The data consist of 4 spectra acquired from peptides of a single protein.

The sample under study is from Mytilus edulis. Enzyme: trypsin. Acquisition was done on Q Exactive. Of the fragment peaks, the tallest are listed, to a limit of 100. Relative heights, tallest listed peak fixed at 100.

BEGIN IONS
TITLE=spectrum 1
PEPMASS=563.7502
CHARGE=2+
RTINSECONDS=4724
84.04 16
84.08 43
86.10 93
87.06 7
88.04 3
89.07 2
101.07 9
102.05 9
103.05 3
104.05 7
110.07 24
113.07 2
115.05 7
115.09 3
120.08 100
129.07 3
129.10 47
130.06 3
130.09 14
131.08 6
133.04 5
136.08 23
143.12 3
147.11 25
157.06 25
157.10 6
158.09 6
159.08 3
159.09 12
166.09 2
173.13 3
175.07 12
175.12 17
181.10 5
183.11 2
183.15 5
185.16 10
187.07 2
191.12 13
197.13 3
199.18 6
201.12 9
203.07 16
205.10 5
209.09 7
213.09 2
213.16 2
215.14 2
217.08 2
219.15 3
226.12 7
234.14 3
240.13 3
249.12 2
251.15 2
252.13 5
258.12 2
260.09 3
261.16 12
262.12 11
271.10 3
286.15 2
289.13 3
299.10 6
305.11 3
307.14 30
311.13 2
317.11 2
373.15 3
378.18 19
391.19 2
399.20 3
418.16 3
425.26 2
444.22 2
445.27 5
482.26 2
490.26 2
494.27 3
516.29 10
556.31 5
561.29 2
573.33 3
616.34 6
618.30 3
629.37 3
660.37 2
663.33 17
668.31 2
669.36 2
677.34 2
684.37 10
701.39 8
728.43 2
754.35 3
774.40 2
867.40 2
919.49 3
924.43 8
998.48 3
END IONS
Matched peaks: 120.08 [immonium F]; 129.10 [y1-H2O]; 84.08 [immonium K-NH3]; 307.14 [y2]; 147.11 [y1]; 378.18 [y3]; 663.33 [y5]; 203.07 [b2]; 130.09 [y1-NH3]; 175.07 [a2]; 159.09 [immonium W]; 262.12 [internal GGF]; 924.43 [y8]; 299.10 [b4-H2O]; 133.04 [immonium C(cam)]; 289.13 [y2-H2O]; 260.09 [b3]; 88.04 [immonium D]; 867.40 [y7]; 317.11 [b4]
Call: SDGGFVWAC(+57.02)K, 99%

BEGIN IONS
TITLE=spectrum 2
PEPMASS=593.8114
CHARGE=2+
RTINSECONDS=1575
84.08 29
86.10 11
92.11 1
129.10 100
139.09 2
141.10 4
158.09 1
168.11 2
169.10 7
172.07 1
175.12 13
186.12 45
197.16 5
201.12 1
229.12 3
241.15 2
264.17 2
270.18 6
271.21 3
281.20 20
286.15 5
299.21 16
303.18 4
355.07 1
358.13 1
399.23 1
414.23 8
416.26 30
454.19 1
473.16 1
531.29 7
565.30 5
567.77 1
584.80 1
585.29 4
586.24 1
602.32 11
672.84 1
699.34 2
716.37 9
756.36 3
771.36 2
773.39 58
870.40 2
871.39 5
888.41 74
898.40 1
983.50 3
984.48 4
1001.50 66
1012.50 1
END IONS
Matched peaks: 888.41 [y8]; 1001.50 [y9]; 773.39 [y7]; 186.12 [b2]; 416.26 [y3]; 84.08 [immonium K-NH3]; 281.20 [b3-H2O]; 299.21 [b3]; 175.12 [y1]; 602.32 [y5]; 86.10 [immonium L/I]; 716.37 [y6]; 414.23 [b4]; 169.10 [b2-NH3]; 531.29 [y4]; 565.30 [y10++]; 871.39 [y8-NH3]; 286.15 [y2-NH3]; 984.48 [y9-NH3]; 585.29 [b6]; 303.18 [y2]; 756.36 [y7-NH3]; 271.21 [a3]; 229.12 [internal LD]; 870.40 [y8-H2O]; 771.36 [b8]; 168.11 [b2-H2O]; 699.34 [y6-NH3]; 201.12 [internal LD-CO]; 584.80 [p-H2O++]; 358.13 [internal DGNA]; 399.23 [y3-NH3]; 158.09 [y1-NH3]; 1012.50 [b10]; 172.07 [internal GN]
Call: GKLDGNADLQR, 99%

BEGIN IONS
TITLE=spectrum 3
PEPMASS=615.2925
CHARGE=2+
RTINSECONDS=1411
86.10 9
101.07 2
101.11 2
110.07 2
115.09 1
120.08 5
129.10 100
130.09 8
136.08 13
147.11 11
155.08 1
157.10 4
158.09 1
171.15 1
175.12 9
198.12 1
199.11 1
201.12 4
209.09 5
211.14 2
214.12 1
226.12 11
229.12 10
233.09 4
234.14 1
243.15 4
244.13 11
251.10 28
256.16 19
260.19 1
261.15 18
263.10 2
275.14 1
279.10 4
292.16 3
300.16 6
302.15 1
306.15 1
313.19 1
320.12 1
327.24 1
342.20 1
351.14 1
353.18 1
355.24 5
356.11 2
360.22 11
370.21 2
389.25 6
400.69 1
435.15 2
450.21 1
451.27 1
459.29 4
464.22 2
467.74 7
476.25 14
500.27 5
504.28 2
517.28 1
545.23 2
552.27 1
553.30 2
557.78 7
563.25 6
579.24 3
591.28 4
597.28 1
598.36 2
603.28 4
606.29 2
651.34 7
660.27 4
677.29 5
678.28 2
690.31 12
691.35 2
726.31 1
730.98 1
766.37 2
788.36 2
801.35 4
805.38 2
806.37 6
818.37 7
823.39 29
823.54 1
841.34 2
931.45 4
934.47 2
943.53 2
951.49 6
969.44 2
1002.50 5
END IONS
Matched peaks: 129.10 [y1-H2O]; 823.39 [y7]; 251.10 [a2]; 261.15 [y2]; 476.25 [y8++]; 136.08 [immonium Y]; 244.13 [y2-NH3]; 147.11 [y1]; 130.09 [y1-NH3]; 557.78 [y9++]; 651.34 [y5]; 467.74 [y8-NH3++]; 951.49 [y8]; 806.37 [y7-NH3]; 389.25 [y3]; 120.08 [immonium F]; 279.10 [b2]; 243.15 [y2-H2O]; 579.24 [b5]; 464.22 [b4]; 934.47 [y8-NH3]; 841.34 [b7]; 805.38 [y7-H2O]; 101.11 [immonium K]; 766.37 [y6]; 606.29 [p-H2O++]; 969.44 [b8]; 504.28 [y4]; 726.31 [b6]; 320.12 [internal GDF]
Call: DYKGDFDKNK, 99%

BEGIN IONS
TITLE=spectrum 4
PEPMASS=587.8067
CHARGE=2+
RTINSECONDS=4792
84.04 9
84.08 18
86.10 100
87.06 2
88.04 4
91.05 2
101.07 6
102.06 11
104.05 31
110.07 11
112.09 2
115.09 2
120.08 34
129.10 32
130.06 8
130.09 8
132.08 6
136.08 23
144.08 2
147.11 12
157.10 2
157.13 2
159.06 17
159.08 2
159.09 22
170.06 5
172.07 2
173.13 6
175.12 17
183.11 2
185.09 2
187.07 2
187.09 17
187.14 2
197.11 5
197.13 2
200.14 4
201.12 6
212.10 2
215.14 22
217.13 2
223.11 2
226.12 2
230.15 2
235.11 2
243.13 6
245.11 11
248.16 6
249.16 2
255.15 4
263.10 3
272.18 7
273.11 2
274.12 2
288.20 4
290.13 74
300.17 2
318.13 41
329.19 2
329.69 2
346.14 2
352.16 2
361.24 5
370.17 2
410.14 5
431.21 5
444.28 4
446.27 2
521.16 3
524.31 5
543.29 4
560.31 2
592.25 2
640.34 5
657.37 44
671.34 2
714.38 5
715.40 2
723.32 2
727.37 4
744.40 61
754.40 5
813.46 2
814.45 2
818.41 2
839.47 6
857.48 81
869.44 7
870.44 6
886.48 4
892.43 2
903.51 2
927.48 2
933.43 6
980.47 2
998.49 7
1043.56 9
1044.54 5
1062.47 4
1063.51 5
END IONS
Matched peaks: 86.10 [immonium L/I]; 857.48 [y8]; 290.13 [a2]; 744.40 [y7]; 657.37 [y6]; 318.13 [b2]; 104.05 [immonium M]; 215.14 [internal TI]; 159.09 [immonium W]; 175.12 [y1]; 1043.56 [y9]; 272.18 [internal WL-CO]; 173.13 [internal LS-CO]; 839.47 [y8-H2O]; 201.12 [internal LS]; 640.34 [y6-NH3]; 431.21 [b3]; 288.20 [y2]; 727.37 [y7-NH3]; 543.29 [y5-NH3]; 87.06 [immonium N]; 446.27 [y4]; 185.09 [internal SP]; 560.31 [y5]; 187.14 [internal TI-CO]; 159.08 [internal GT]; 197.13 [internal TI-H2O]; 183.11 [internal LS-H2O]; 172.07 [internal NG]; 370.17 [internal PNGT]; 300.17 [internal WL]; 212.10 [internal PN]; 329.19 [y6++]; 112.09 [immonium R-NH3]; 157.10 [internal SP-CO]
Call: MWLSPNGTIR, 99%

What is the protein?
Isocitrate dehydrogenase [NADP] (MEDL_67662, A0A8S3VHW6).

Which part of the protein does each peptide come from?
MWLSPNGTIR (129-138), DYKGDFDKNK (271-280), SDGGFVWACK (298-307), GKLDGNADLQR (381-391).

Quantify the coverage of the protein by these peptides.
The covered part amounts to 41 of 448 residues (9%).